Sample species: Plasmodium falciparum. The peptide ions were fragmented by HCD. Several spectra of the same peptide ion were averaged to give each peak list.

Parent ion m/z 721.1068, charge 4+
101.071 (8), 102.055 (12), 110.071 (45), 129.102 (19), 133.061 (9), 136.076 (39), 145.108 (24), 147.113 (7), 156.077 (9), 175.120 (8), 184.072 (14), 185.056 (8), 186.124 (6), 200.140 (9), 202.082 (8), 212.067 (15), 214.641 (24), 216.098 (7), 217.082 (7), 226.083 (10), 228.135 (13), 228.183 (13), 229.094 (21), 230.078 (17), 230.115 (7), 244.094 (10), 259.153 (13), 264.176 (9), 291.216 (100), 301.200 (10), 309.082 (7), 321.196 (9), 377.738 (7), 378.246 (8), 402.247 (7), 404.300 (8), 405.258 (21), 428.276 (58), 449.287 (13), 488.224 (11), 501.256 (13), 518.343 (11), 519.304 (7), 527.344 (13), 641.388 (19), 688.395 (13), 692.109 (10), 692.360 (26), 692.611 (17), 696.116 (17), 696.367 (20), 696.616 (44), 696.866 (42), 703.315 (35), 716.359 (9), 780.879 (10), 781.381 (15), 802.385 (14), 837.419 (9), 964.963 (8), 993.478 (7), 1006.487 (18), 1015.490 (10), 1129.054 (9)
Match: [iTRAQ4plex]-NNQSDVQNDK[iTRAQ4plex]ELS[Phospho]EGTLNVHK[iTRAQ4plex]
Assignment confidence: likely, 65%
Other contenders: [iTRAQ4plex]-NNQSDVQNDK[iTRAQ4plex]ELSEGT[Phospho]LNVHK[iTRAQ4plex] - unlikely, 30%
Positional isomers that this scan does not fully resolve.
Labelled peaks, taking the likeliest candidate: Imm-Q = 101.071, Imm-E = 102.055, Imm-H = 110.071, cleaved tag = 145.108, internal-VQ-CO = 200.140, internal-ND-CO = 202.082, y2 2+ = 214.641, internal-QS = 216.098, internal-VQ = 228.135, internal-ND = 230.078, b1 = 259.153, y3 2+ = 264.176, y1 = 291.216, y4 2+ = 321.196, y5 2+ = 377.738, internal-K[iTRAQ4plex]E = 402.247, y2 = 428.276, b3 = 501.256, y3 = 527.344, y4 = 641.388, precursor-H3PO4 4+ = 696.616, precursor-H3PO4 4+ 13C = 696.866, b5 = 703.315, b10 2+ = 716.359, b11 2+ = 780.879, b11 2+ 13C = 781.381, b6 = 802.385, b12 2+ = 837.419, b15-H3PO4 2+ = 964.963, b16-H3PO4 2+ = 1015.490, b18-H3PO4 2+ = 1129.054